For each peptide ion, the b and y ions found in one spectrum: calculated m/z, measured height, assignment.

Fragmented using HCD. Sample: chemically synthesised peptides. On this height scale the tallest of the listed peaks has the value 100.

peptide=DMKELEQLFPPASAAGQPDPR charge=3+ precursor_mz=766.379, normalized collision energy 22
175.119[1%] (y1)
272.172[25%] (y2)
335.169[1%] (y6 2+)
406.206[2%] (y8 2+)
437.702[2%] (b7 2+)
449.723[1%] (y9 2+)
484.251[7%] (y4)
485.241[2%] (y10 2+)
494.244[7%] (b8 2+)
533.767[1%] (y11 2+)
567.779[6%] (b9 2+)
582.294[100%] (y12 2+)
612.310[2%] (y5)
616.305[3%] (b10 2+)
617.296[2%] (b5)
655.828[4%] (y13 2+)
669.331[8%] (y6)
700.350[2%] (b12 2+)
712.370[1%] (y14 2+)
740.369[6%] (y7)
743.866[1%] (b13 2+)
746.339[2%] (b6)
776.399[1%] (y15 2+)
779.385[2%] (b14 2+)
811.406[3%] (y8)
814.903[2%] (b15 2+)
843.414[1%] (b16 2+)
874.398[4%] (b7)
898.438[4%] (y9)
907.443[2%] (b17 2+)
969.475[2%] (y10)
987.482[10%] (b8)
1066.528[9%] (y11)
1134.550[35%] (b9)
1163.580[13%] (y12)

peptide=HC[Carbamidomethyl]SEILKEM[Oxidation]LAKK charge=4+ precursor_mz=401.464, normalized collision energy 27
147.113[16%] (y1)
173.626[1%] (y3 2+)
230.168[1%] (y4 2+)
257.589[3%] (b4 2+)
275.208[9%] (y2)
298.097[24%] (b2)
303.686[1%] (y5 2+)
326.200[7%] (y8 3+)
346.245[11%] (y3)
363.895[4%] (y9 3+)
368.207[2%] (y6 2+)
382.176[1%] (b9 3+)
385.129[24%] (b3)
432.255[37%] (y7 2+)
459.329[5%] (y4)
486.248[1%] (b12 3+)
488.797[100%] (y8 2+)
499.242[8%] (b8 2+)
514.171[80%] (b4)
545.339[23%] (y9 2+)
572.760[5%] (b9 2+)
606.364[4%] (y5)
609.860[2%] (y10 2+)
627.255[16%] (b5)
735.407[19%] (y6)
740.340[4%] (b6)
863.502[6%] (y7)
976.586[1%] (y8)

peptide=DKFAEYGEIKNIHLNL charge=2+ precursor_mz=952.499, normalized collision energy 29
132.102[2%] (y1)
244.129[45%] (b2)
246.145[9%] (y2)
359.229[9%] (y3)
391.198[49%] (b3)
462.235[37%] (b4)
496.288[64%] (y4)
591.277[41%] (b5)
609.372[8%] (y5)
657.364[5%] (y11 2+)
721.886[5%] (y12 2+)
723.415[26%] (y6)
754.341[34%] (b6)
757.404[12%] (y13 2+)
773.388[74%] (b13 2+)
811.362[8%] (b7)
829.930[100%] (b14 2+)
830.938[32%] (y14 2+)
851.510[34%] (y7)
886.952[58%] (b15 2+)
894.986[20%] (y15 2+)
940.405[21%] (b8)
964.594[23%] (y8)
1053.489[20%] (b9)
1093.636[10%] (y9)
1150.658[51%] (y10)
1181.584[7%] (b10)
1295.627[9%] (b11)
1313.721[34%] (y11)
1408.711[11%] (b12)
1442.764[10%] (y12)
1513.801[7%] (y13)

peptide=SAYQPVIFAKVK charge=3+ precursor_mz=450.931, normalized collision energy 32
147.113[27%] (y1)
159.076[57%] (b2)
223.160[6%] (y4 2+)
246.181[11%] (y2)
296.694[9%] (y5 2+)
322.140[22%] (b3)
353.237[7%] (y6 2+)
374.276[17%] (y3)
445.313[37%] (y4)
450.198[34%] (b4)
451.297[69%] (y8 2+)
547.251[14%] (b5)
592.382[93%] (y5)
646.320[11%] (b6)
705.466[100%] (y6)
804.534[14%] (y7)
901.587[90%] (y8)

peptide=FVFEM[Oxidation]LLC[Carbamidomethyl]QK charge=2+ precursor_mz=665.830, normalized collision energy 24
147.113[9%] (y1)
247.144[52%] (b2)
275.171[9%] (y2)
394.213[16%] (b3)
435.202[45%] (y3)
523.255[5%] (b4)
542.762[94%] (y8 2+)
548.286[22%] (y4)
592.296[6%] (y9 2+)
661.370[14%] (y5)
670.291[6%] (b5)
783.375[13%] (b6)
808.406[25%] (y6)
896.459[11%] (b7)
937.448[31%] (y7)
1084.517[100%] (y8)
1183.585[3%] (y9)
1184.548[4%] (b9)

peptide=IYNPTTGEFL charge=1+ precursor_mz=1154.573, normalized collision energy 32
132.102[4%] (y1)
277.155[44%] (b2)
279.170[31%] (y2)
391.198[61%] (b3)
408.213[3%] (y3)
465.234[3%] (y4)
488.250[6%] (b4)
566.282[14%] (y5)
589.298[5%] (b5)
667.330[5%] (y6)
690.346[4%] (b6)
764.383[100%] (y7)
876.410[12%] (b8)
878.425[6%] (y8)
1023.478[2%] (b9)

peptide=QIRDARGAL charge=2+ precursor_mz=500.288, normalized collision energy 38
132.102[31%] (y1)
203.139[10%] (y2)
242.150[5%] (b2)
260.160[2%] (y3)
370.712[24%] (b6 2+)
379.717[8%] (y7 2+)
398.251[10%] (b3)
399.222[15%] (b7 2+)
416.262[13%] (y4)
434.741[51%] (b8 2+)
436.259[8%] (y8 2+)
487.299[100%] (y5)
513.278[71%] (b4)
584.315[12%] (b5)
602.326[49%] (y6)
740.416[1%] (b6)
758.427[3%] (y7)

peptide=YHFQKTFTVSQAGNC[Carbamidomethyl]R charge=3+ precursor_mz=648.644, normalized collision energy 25
175.119[2%] (y1)
301.130[69%] (b2)
353.158[2%] (y6 2+)
396.674[12%] (y7 2+)
446.209[5%] (y8 2+)
448.198[15%] (b3)
449.193[6%] (y3)
476.737[7%] (b7 2+)
496.733[3%] (y9 2+)
506.214[68%] (y4)
527.261[13%] (b8 2+)
576.257[14%] (b4)
576.795[32%] (b9 2+)
577.251[76%] (y5)
620.311[16%] (b10 2+)
684.341[22%] (b11 2+)
684.838[21%] (y12 2+)
704.352[3%] (b5)
705.310[37%] (y6)
719.859[23%] (b12 2+)
748.370[3%] (b13 2+)
748.867[15%] (y13 2+)
792.342[92%] (y7)
805.392[7%] (b14 2+)
805.399[7%] (b6)
822.402[100%] (y14 2+)
891.410[23%] (y8)
952.468[6%] (b7)
992.458[13%] (y9)
1053.515[4%] (b8)
1139.526[7%] (y10)
1152.584[9%] (b9)
1239.616[2%] (b10)
1240.574[8%] (y11)

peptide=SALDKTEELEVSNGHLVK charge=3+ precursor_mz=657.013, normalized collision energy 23
147.113[23%] (y1)
159.076[19%] (b2)
246.181[12%] (y2)
272.160[5%] (b3)
359.265[3%] (y3)
377.714[16%] (y7 2+)
387.187[5%] (b4)
427.248[36%] (y8 2+)
437.711[5%] (b8 2+)
491.769[17%] (y9 2+)
494.253[21%] (b9 2+)
496.324[5%] (y4)
515.282[4%] (b5)
548.311[14%] (y10 2+)
553.346[14%] (y5)
558.775[54%] (b10 2+)
608.309[22%] (b11 2+)
612.833[3%] (y11 2+)
651.825[9%] (b12 2+)
667.389[34%] (y6)
754.421[100%] (y7)
791.925[11%] (y14 2+)
805.886[15%] (b15 2+)
849.439[29%] (y15 2+)
862.429[28%] (b16 2+)
874.415[40%] (b8)
905.981[34%] (y16 2+)
911.963[36%] (b17 2+)
982.532[23%] (y9)
987.499[22%] (b9)
1116.542[48%] (b10)
1215.610[5%] (b11)